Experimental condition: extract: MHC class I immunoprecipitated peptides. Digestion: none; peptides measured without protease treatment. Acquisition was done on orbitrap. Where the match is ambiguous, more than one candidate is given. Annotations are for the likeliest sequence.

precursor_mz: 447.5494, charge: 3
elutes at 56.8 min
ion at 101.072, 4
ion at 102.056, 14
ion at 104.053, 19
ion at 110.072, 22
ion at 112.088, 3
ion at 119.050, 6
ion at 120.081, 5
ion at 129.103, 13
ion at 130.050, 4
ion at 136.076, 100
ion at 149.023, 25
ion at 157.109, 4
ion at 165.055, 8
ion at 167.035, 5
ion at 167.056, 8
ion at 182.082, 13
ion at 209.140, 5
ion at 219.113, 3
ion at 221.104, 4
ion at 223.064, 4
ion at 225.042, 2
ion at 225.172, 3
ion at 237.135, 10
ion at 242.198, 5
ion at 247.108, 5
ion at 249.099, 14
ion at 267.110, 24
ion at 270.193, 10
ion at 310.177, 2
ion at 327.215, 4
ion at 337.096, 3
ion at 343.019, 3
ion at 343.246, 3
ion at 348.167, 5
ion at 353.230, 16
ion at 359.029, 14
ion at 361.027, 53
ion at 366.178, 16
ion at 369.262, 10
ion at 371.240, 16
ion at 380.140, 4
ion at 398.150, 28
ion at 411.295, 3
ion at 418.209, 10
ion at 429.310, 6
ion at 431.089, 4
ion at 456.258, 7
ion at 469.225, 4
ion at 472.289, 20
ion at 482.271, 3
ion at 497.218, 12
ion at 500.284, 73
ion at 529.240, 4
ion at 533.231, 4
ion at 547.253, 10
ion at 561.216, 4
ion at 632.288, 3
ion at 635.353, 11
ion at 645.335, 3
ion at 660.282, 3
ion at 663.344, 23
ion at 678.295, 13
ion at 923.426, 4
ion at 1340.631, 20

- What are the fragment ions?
  y(1) +Y 182.08, y(3) +HV 418.21, y(4) +E 547.25, y(5) +M 678.30, b(2) +RI 270.19, b(3) +T 371.24, b(4) +E 500.28, b(5) +Y 663.34, b(7) +ME 923.43, y(4)-H2O 529.24, y(5)-H2O 660.28, b(3)-H2O 353.23, b(4)-H2O 482.27, b(5)-H2O 645.34, a(2) 242.20, a(3) 343.25, a(4) 472.29, a(5) 635.35, precursor 1340.63, int. HV-CO 209.14, int. HV 237.14, int. EH-H2O 249.10, int. EH 267.11, int. EHV-H2O 348.17, int. EHV 366.18, int. MEH-H2O 380.14, int. MEH 398.15, int. MEHV 497.22, int. YMEH 561.22, immonium E 102.06, immonium M 104.05, immonium H 110.07, immonium R-NH3 112.09, immonium Y 136.08

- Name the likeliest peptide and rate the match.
  RITEYMEHVY
Match confidence: very high
Lower-ranked matches: none in contention

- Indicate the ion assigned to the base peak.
  m/z 136.076 represents immonium Y, namely the immonium ion of tyrosine.

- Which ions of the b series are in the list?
  b2, b3, b4, b5 and b7.